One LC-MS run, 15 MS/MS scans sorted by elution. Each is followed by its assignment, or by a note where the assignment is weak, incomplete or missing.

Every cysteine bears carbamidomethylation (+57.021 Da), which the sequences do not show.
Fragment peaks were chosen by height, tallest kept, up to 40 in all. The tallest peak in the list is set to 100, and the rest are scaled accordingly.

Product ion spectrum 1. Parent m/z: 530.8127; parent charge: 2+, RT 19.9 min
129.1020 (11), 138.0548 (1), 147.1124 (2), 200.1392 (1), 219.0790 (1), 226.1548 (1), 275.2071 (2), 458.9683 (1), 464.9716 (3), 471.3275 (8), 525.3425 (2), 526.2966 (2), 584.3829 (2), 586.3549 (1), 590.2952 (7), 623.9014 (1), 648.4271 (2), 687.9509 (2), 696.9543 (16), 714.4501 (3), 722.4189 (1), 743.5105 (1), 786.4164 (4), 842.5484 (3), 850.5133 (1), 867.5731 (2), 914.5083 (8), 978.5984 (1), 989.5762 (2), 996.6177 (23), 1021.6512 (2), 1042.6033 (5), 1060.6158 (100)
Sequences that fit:
1. AM[+15.9949]KKDPVKK 0.99
Identified fragments:
129.1020 11 y1-H2O
138.0548 1 n/a
147.1124 2 y1
200.1392 1 n/a
219.0790 1 b2
226.1548 1 n/a
275.2071 2 y2
458.9683 1 n/a
464.9716 3 n/a
471.3275 8 y4
525.3425 2 n/a
526.2966 2 b5-CH4SO
584.3829 2 n/a
586.3549 1 y5
590.2952 7 b5
623.9014 1 n/a
648.4271 2 n/a
687.9509 2 n/a
696.9543 16 n/a
714.4501 3 y6
722.4189 1 b7-CH4SO
743.5105 1 n/a
786.4164 4 b7
842.5484 3 y7
850.5133 1 b8-CH4SO
867.5731 2 n/a
914.5083 8 b8
978.5984 1 n/a
989.5762 2 y8
996.6177 23 n/a
1021.6512 2 n/a
1042.6033 5 n/a
1060.6158 100 precursor

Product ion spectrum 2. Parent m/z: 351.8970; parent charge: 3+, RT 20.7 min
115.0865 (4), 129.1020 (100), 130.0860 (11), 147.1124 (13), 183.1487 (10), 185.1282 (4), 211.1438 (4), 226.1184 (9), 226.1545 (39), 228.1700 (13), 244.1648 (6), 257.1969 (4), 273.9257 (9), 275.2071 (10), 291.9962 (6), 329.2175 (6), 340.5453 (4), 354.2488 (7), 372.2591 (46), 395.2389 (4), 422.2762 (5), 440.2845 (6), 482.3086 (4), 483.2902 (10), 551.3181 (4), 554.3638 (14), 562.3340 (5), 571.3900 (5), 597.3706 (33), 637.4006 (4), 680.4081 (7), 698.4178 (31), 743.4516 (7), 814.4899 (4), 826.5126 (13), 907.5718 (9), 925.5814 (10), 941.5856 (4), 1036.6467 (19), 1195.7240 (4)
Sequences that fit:
1. KVKTPQPKK 0.99
Identified fragments:
115.0865 4 n/a
129.1020 100 y1-H2O
130.0860 11 y1-NH3
147.1124 13 y1
183.1487 10 n/a
185.1282 4 n/a
211.1438 4 b2-NH3
226.1184 9 int. PQ
226.1545 39 int. PK
228.1700 13 b2
244.1648 6 n/a
257.1969 4 y2-H2O
273.9257 9 n/a
275.2071 10 y2
291.9962 6 n/a
329.2175 6 int. VKT
340.5453 4 n/a
354.2488 7 y3-H2O
372.2591 46 y3
395.2389 4 n/a
422.2762 5 n/a
440.2845 6 b4-NH3
482.3086 4 y4-H2O
483.2902 10 y4-NH3
551.3181 4 n/a
554.3638 14 b5
562.3340 5 n/a
571.3900 5 n/a
597.3706 33 y5
637.4006 4 n/a
680.4081 7 y6-H2O
698.4178 31 y6
743.4516 7 n/a
814.4899 4 n/a
826.5126 13 y7
907.5718 9 b8
925.5814 10 y8
941.5856 4 n/a
1036.6467 19 n/a
1195.7240 4 n/a

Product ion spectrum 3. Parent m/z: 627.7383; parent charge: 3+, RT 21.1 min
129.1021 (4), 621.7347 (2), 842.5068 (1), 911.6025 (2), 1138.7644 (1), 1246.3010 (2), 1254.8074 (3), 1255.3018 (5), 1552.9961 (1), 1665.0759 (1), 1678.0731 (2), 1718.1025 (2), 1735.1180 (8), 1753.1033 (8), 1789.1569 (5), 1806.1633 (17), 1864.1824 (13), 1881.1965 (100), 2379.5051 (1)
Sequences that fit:
1. KSIKKTPKKVKKPATAAG 0.90
Identified fragments:
129.1021 4 n/a
621.7347 2 precursor-H2O 3+
842.5068 1 y9
911.6025 2 b8
1138.7644 1 b10
1246.3010 2 n/a
1254.8074 3 n/a
1255.3018 5 n/a
1552.9961 1 y15
1665.0759 1 n/a
1678.0731 2 n/a
1718.1025 2 b16-NH3
1735.1180 8 b16
1753.1033 8 y17
1789.1569 5 n/a
1806.1633 17 b17
1864.1824 13 n/a
1881.1965 100 precursor
2379.5051 1 n/a

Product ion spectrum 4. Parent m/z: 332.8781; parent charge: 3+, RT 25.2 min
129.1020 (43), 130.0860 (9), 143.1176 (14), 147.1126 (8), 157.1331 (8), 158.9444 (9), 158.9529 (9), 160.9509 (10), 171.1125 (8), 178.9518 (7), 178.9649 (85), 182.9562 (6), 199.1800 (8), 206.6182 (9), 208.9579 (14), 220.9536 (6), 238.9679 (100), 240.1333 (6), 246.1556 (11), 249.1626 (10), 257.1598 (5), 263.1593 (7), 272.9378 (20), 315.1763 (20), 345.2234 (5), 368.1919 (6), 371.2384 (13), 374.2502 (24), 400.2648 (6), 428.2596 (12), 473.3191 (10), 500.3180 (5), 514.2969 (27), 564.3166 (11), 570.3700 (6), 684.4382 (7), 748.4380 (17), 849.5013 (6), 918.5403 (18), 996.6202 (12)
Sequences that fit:
1. ILAGKPAAQK 0.60
Identified fragments:
129.1020 43 y1-H2O
130.0860 9 y1-NH3
143.1176 14 n/a
147.1126 8 y1
157.1331 8 n/a
158.9444 9 n/a
158.9529 9 n/a
160.9509 10 n/a
171.1125 8 n/a
178.9518 7 n/a
178.9649 85 n/a
182.9562 6 n/a
199.1800 8 a2
206.6182 9 n/a
208.9579 14 n/a
220.9536 6 n/a
238.9679 100 n/a
240.1333 6 n/a
246.1556 11 n/a
249.1626 10 n/a
257.1598 5 y2-H2O
263.1593 7 n/a
272.9378 20 n/a
315.1763 20 n/a
345.2234 5 n/a
368.1919 6 n/a
371.2384 13 n/a
374.2502 24 n/a
400.2648 6 n/a
428.2596 12 n/a
473.3191 10 n/a
500.3180 5 n/a
514.2969 27 y5
564.3166 11 n/a
570.3700 6 n/a
684.4382 7 n/a
748.4380 17 n/a
849.5013 6 n/a
918.5403 18 n/a
996.6202 12 precursor

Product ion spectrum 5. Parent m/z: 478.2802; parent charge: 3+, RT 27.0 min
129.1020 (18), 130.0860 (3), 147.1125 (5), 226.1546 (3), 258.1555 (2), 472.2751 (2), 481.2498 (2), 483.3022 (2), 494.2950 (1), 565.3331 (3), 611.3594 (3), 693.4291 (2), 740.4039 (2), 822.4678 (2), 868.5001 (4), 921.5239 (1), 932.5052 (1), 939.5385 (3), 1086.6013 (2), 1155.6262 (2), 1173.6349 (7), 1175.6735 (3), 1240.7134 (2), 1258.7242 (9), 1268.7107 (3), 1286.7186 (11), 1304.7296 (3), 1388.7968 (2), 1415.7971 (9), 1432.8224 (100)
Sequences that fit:
1. TRPKQEKAFSLK 0.99
Identified fragments:
129.1020 18 y1-H2O
130.0860 3 y1-NH3
147.1125 5 y1
226.1546 3 n/a
258.1555 2 b2
472.2751 2 precursor-H2O 3+
481.2498 2 n/a
483.3022 2 b4
494.2950 1 y4
565.3331 3 y5
611.3594 3 b5
693.4291 2 y6
740.4039 2 b6
822.4678 2 y7
868.5001 4 b7
921.5239 1 b8-H2O
932.5052 1 n/a
939.5385 3 b8
1086.6013 2 b9
1155.6262 2 b10-H2O
1173.6349 7 b10
1175.6735 3 y10
1240.7134 2 n/a
1258.7242 9 a11
1268.7107 3 b11-H2O
1286.7186 11 b11
1304.7296 3 n/a
1388.7968 2 n/a
1415.7971 9 n/a
1432.8224 100 precursor

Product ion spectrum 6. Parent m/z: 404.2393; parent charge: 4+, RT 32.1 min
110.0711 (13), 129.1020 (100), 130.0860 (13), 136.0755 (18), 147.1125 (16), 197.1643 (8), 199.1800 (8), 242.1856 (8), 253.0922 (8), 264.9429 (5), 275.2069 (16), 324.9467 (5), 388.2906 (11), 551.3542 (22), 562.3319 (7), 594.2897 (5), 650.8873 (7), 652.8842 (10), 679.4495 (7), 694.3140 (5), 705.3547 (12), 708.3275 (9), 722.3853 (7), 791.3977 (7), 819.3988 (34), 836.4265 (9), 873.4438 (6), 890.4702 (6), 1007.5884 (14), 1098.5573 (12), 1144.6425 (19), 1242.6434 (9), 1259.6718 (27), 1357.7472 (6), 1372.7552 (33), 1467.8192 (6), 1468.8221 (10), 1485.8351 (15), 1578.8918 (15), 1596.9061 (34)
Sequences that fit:
1. KLLDHDNVKYLKK 0.99
Identified fragments:
110.0711 13 H immonium
129.1020 100 y1-H2O
130.0860 13 y1-NH3
136.0755 18 Y immonium
147.1125 16 y1
197.1643 8 n/a
199.1800 8 n/a
242.1856 8 b2
253.0922 8 int. DH
264.9429 5 n/a
275.2069 16 y2
324.9467 5 n/a
388.2906 11 y3
551.3542 22 y4
562.3319 7 n/a
594.2897 5 n/a
650.8873 7 n/a
652.8842 10 n/a
679.4495 7 y5
694.3140 5 n/a
705.3547 12 b6-NH3
708.3275 9 n/a
722.3853 7 b6
791.3977 7 n/a
819.3988 34 b7-NH3
836.4265 9 b7
873.4438 6 n/a
890.4702 6 n/a
1007.5884 14 y8
1098.5573 12 n/a
1144.6425 19 y9
1242.6434 9 y10-NH3
1259.6718 27 y10
1357.7472 6 n/a
1372.7552 33 y11
1467.8192 6 b12
1468.8221 10 y12-NH3
1485.8351 15 y12
1578.8918 15 n/a
1596.9061 34 n/a

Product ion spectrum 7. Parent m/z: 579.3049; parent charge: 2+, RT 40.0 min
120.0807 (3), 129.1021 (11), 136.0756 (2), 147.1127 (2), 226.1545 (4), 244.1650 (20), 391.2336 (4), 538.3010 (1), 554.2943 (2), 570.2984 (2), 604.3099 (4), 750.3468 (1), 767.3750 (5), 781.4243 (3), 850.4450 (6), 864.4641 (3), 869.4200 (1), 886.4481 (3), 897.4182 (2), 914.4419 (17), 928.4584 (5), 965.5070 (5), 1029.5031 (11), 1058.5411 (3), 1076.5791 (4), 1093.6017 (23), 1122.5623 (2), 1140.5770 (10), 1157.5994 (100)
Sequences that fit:
1. KTM[+15.9949]NIYFPK 0.99
Identified fragments:
120.0807 3 F immonium
129.1021 11 y1-H2O
136.0756 2 Y immonium
147.1127 2 y1
226.1545 4 y2-H2O
244.1650 20 y2
391.2336 4 y3
538.3010 1 n/a
554.2943 2 y4
570.2984 2 precursor-H2O 2+
604.3099 4 b5
750.3468 1 b6-NH3
767.3750 5 b6
781.4243 3 y6
850.4450 6 b7-CH4SO
864.4641 3 y7-CH4SO
869.4200 1 n/a
886.4481 3 a7
897.4182 2 b7-NH3
914.4419 17 b7
928.4584 5 y7
965.5070 5 y8-CH4SO
1029.5031 11 y8
1058.5411 3 n/a
1076.5791 4 n/a
1093.6017 23 n/a
1122.5623 2 n/a
1140.5770 10 n/a
1157.5994 100 precursor

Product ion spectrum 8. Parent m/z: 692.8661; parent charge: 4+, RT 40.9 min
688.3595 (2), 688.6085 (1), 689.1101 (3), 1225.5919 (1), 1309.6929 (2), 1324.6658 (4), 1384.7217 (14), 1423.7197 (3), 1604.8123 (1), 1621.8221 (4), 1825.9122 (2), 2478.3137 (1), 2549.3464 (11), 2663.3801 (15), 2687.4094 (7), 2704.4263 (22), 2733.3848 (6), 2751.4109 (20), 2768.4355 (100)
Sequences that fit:
1. M[+15.9949]QYNRRFVNVVPTFGKKKGPNANS 0.90
Identified fragments:
688.3595 2 precursor-H2O 4+
688.6085 1 precursor-NH3 4+
689.1101 3 n/a
1225.5919 1 b9
1309.6929 2 n/a
1324.6658 4 b10
1384.7217 14 precursor 2+
1423.7197 3 b11
1604.8123 1 n/a
1621.8221 4 b13
1825.9122 2 b15
2478.3137 1 b21
2549.3464 11 b22
2663.3801 15 b23
2687.4094 7 n/a
2704.4263 22 n/a
2733.3848 6 n/a
2751.4109 20 n/a
2768.4355 100 precursor

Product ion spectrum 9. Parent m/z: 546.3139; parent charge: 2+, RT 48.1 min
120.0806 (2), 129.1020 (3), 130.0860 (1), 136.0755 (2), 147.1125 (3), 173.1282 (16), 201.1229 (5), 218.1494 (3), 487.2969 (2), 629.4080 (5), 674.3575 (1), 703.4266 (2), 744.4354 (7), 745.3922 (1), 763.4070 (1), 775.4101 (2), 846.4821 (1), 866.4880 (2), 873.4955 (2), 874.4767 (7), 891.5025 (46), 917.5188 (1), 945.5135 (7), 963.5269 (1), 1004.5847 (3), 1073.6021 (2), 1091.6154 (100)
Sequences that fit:
1. SIFDGRVVAK 0.99
Identified fragments:
120.0806 2 F immonium
129.1020 3 y1-H2O
130.0860 1 y1-NH3
136.0755 2 n/a
147.1125 3 y1
173.1282 16 a2
201.1229 5 b2
218.1494 3 y2
487.2969 2 n/a
629.4080 5 y6
674.3575 1 n/a
703.4266 2 n/a
744.4354 7 y7
745.3922 1 n/a
763.4070 1 n/a
775.4101 2 b7
846.4821 1 a8
866.4880 2 n/a
873.4955 2 y8-H2O
874.4767 7 b8
891.5025 46 y8
917.5188 1 a9
945.5135 7 b9
963.5269 1 n/a
1004.5847 3 y9
1073.6021 2 n/a
1091.6154 100 precursor

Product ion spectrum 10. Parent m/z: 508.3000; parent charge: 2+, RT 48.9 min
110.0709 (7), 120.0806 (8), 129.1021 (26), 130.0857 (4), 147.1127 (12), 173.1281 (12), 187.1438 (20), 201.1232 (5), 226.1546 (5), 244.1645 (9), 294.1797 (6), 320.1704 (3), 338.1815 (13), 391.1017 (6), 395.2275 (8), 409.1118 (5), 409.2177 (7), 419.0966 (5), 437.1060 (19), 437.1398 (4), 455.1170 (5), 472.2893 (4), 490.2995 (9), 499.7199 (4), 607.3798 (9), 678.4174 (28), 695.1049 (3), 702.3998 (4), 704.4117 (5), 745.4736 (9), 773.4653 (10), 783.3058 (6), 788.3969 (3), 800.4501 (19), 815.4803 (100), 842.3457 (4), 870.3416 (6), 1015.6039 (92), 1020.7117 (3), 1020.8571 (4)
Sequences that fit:
1. SLHAVITFK 0.99
Identified fragments:
110.0709 7 H immonium
120.0806 8 F immonium
129.1021 26 y1-H2O
130.0857 4 y1-NH3
147.1127 12 y1
173.1281 12 a2
187.1438 20 n/a
201.1232 5 b2
226.1546 5 n/a
244.1645 9 n/a
294.1797 6 y2
320.1704 3 b3-H2O
338.1815 13 b3
391.1017 6 n/a
395.2275 8 y3
409.1118 5 n/a
409.2177 7 b4
419.0966 5 n/a
437.1060 19 n/a
437.1398 4 n/a
455.1170 5 n/a
472.2893 4 n/a
490.2995 9 y4-H2O
499.7199 4 n/a
607.3798 9 y5
678.4174 28 y6
695.1049 3 n/a
702.3998 4 n/a
704.4117 5 b7-H2O
745.4736 9 n/a
773.4653 10 n/a
783.3058 6 n/a
788.3969 3 n/a
800.4501 19 n/a
815.4803 100 y7
842.3457 4 n/a
870.3416 6 n/a
1015.6039 92 n/a
1020.7117 3 n/a
1020.8571 4 n/a

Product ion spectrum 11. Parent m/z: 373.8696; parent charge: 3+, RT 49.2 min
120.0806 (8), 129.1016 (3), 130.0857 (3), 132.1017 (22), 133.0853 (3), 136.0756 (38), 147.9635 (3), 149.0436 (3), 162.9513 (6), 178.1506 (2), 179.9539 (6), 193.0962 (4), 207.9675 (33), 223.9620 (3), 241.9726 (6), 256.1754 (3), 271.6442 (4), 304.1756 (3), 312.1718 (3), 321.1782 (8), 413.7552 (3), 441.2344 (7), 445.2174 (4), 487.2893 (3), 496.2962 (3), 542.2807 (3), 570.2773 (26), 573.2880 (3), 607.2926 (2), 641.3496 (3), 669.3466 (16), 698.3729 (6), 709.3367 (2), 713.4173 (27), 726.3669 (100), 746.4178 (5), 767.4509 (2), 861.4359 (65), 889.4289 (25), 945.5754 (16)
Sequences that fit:
1. FRHEVGYVL 0.99
Identified fragments:
120.0806 8 F immonium
129.1016 3 n/a
130.0857 3 n/a
132.1017 22 y1
133.0853 3 n/a
136.0756 38 Y immonium
147.9635 3 n/a
149.0436 3 n/a
162.9513 6 n/a
178.1506 2 n/a
179.9539 6 n/a
193.0962 4 n/a
207.9675 33 n/a
223.9620 3 n/a
241.9726 6 n/a
256.1754 3 n/a
271.6442 4 n/a
304.1756 3 b2
312.1718 3 n/a
321.1782 8 n/a
413.7552 3 n/a
441.2344 7 b3
445.2174 4 b7 2+
487.2893 3 n/a
496.2962 3 n/a
542.2807 3 a4
570.2773 26 b4
573.2880 3 n/a
607.2926 2 n/a
641.3496 3 a5
669.3466 16 b5
698.3729 6 a6
709.3367 2 b6-NH3
713.4173 27 n/a
726.3669 100 b6
746.4178 5 n/a
767.4509 2 n/a
861.4359 65 a7
889.4289 25 b7
945.5754 16 n/a

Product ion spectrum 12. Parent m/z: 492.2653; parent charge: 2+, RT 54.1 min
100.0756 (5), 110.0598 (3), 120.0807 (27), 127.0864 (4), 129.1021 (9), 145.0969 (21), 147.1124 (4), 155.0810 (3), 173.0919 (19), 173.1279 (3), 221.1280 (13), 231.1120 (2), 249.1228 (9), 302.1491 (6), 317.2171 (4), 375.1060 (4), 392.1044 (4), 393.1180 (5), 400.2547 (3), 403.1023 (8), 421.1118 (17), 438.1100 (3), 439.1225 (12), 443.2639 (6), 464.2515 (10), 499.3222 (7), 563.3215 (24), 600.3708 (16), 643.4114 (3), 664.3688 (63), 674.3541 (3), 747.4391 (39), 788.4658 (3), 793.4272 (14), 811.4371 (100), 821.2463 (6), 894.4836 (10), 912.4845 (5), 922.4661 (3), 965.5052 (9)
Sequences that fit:
1. ATFTVM[+15.9949]GLK 0.99
Identified fragments:
100.0756 5 n/a
110.0598 3 n/a
120.0807 27 F immonium
127.0864 4 n/a
129.1021 9 y1-H2O
145.0969 21 a2
147.1124 4 y1
155.0810 3 b2-H2O
173.0919 19 b2
173.1279 3 n/a
221.1280 13 int. TF-CO
231.1120 2 int. TF-H2O
249.1228 9 int. TF
302.1491 6 b3-H2O
317.2171 4 y3
375.1060 4 n/a
392.1044 4 n/a
393.1180 5 n/a
400.2547 3 y4-CH4SO
403.1023 8 n/a
421.1118 17 n/a
438.1100 3 n/a
439.1225 12 n/a
443.2639 6 n/a
464.2515 10 y4
499.3222 7 y5-CH4SO
563.3215 24 y5
600.3708 16 y6-CH4SO
643.4114 3 n/a
664.3688 63 y6
674.3541 3 n/a
747.4391 39 y7-CH4SO
788.4658 3 n/a
793.4272 14 y7-H2O
811.4371 100 y7
821.2463 6 n/a
894.4836 10 n/a
912.4845 5 y8
922.4661 3 n/a
965.5052 9 n/a

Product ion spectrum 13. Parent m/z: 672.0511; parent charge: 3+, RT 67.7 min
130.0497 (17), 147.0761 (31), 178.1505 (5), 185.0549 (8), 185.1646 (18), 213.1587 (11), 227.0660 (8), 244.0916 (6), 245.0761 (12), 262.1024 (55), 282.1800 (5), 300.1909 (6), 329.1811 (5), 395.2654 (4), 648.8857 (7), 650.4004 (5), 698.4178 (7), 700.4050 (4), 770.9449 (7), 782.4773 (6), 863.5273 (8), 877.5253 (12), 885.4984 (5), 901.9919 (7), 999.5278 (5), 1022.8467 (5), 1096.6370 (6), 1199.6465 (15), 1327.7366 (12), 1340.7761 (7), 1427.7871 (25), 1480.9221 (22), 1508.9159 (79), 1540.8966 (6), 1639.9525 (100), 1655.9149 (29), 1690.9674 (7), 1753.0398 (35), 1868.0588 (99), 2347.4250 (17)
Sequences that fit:
1. LVSIQKSIVSRSPIMIDQ 0.90
Identified fragments:
130.0497 17 y1-NH3
147.0761 31 y1
178.1505 5 n/a
185.0549 8 n/a
185.1646 18 a2
213.1587 11 b2
227.0660 8 n/a
244.0916 6 y2-H2O
245.0761 12 y2-NH3
262.1024 55 y2
282.1800 5 b3-H2O
300.1909 6 b3
329.1811 5 int. SIQ
395.2654 4 b4-H2O
648.8857 7 n/a
650.4004 5 n/a
698.4178 7 b13 2+
700.4050 4 n/a
770.9449 7 n/a
782.4773 6 n/a
863.5273 8 n/a
877.5253 12 n/a
885.4984 5 n/a
901.9919 7 n/a
999.5278 5 n/a
1022.8467 5 n/a
1096.6370 6 n/a
1199.6465 15 n/a
1327.7366 12 n/a
1340.7761 7 n/a
1427.7871 25 n/a
1480.9221 22 a14
1508.9159 79 b14
1540.8966 6 n/a
1639.9525 100 b15
1655.9149 29 n/a
1690.9674 7 n/a
1753.0398 35 b16
1868.0588 99 b17
2347.4250 17 n/a

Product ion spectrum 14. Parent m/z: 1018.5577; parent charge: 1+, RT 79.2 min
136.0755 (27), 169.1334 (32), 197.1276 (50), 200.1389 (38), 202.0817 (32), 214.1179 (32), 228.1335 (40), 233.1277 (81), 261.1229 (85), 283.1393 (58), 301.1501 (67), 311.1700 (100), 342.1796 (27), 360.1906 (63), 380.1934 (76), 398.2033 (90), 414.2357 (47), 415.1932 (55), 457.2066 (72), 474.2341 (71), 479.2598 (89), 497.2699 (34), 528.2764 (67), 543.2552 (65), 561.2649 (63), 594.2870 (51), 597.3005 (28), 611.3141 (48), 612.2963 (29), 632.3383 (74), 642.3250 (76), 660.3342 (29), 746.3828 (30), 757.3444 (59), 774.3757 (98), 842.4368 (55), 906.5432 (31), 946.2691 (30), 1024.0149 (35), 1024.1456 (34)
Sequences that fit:
1. YPVNSVNIL 0.99
Identified fragments:
136.0755 27 Y immonium
169.1334 32 n/a
197.1276 50 n/a
200.1389 38 n/a
202.0817 32 n/a
214.1179 32 n/a
228.1335 40 n/a
233.1277 81 a2
261.1229 85 b2
283.1393 58 int. VNS-H2O
301.1501 67 int. VNS
311.1700 100 int. PVN
342.1796 27 n/a
360.1906 63 b3
380.1934 76 n/a
398.2033 90 int. PVNS
414.2357 47 int. SVNI
415.1932 55 int. NSVN
457.2066 72 b4-NH3
474.2341 71 b4
479.2598 89 n/a
497.2699 34 int. PVNSV
528.2764 67 n/a
543.2552 65 b5-H2O
561.2649 63 b5
594.2870 51 n/a
597.3005 28 n/a
611.3141 48 int. PVNSVN
612.2963 29 n/a
632.3383 74 a6
642.3250 76 b6-H2O
660.3342 29 b6
746.3828 30 a7
757.3444 59 b7-NH3
774.3757 98 b7
842.4368 55 n/a
906.5432 31 n/a
946.2691 30 n/a
1024.0149 35 n/a
1024.1456 34 n/a

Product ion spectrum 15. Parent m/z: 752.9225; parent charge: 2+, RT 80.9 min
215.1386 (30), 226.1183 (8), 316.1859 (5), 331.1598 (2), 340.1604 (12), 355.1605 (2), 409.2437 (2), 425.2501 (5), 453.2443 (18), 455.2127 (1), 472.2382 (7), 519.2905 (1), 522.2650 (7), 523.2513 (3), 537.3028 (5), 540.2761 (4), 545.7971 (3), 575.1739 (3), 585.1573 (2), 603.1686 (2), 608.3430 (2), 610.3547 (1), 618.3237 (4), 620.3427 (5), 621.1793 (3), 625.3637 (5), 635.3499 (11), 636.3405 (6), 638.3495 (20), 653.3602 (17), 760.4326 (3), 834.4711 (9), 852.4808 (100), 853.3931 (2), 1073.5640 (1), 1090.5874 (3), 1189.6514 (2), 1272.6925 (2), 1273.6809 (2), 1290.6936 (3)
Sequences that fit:
1. SLPQNIPPLTQTPV 0.90
Identified fragments:
215.1386 30 y2
226.1183 8 int. PQ
316.1859 5 y3
331.1598 2 int. TQT
340.1604 12 int. PQN
355.1605 2 n/a
409.2437 2 int. PPLT
425.2501 5 n/a
453.2443 18 int. LPQN
455.2127 1 n/a
472.2382 7 n/a
519.2905 1 n/a
522.2650 7 b5-H2O
523.2513 3 b5-NH3
537.3028 5 int. PPLTQ
540.2761 4 b5
545.7971 3 n/a
575.1739 3 n/a
585.1573 2 n/a
603.1686 2 n/a
608.3430 2 n/a
610.3547 1 n/a
618.3237 4 n/a
620.3427 5 n/a
621.1793 3 n/a
625.3637 5 a6
635.3499 11 b6-H2O
636.3405 6 n/a
638.3495 20 int. PPLTQT
653.3602 17 b6
760.4326 3 n/a
834.4711 9 y8-H2O
852.4808 100 y8
853.3931 2 n/a
1073.5640 1 n/a
1090.5874 3 n/a
1189.6514 2 b11
1272.6925 2 b12-H2O
1273.6809 2 b12-NH3
1290.6936 3 b12

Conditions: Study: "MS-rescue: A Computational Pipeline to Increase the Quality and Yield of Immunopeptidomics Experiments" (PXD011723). The sample analysed here came from Homo sapiens. Conditions of this sample: strain: Jurkat; material: cells; health: T-cell acute lymphoblastic leukemia; treatment: lysis with Triton X-100; dose: 0.113% (w/v); detergent concentration: high relative to critical micelle concentration; extract: HLA class I immunoprecipitation (W6/32); fraction: pooled odd fractions. The workflow contained no protease digestion step. Data were collected on Orbitrap Fusion Lumos.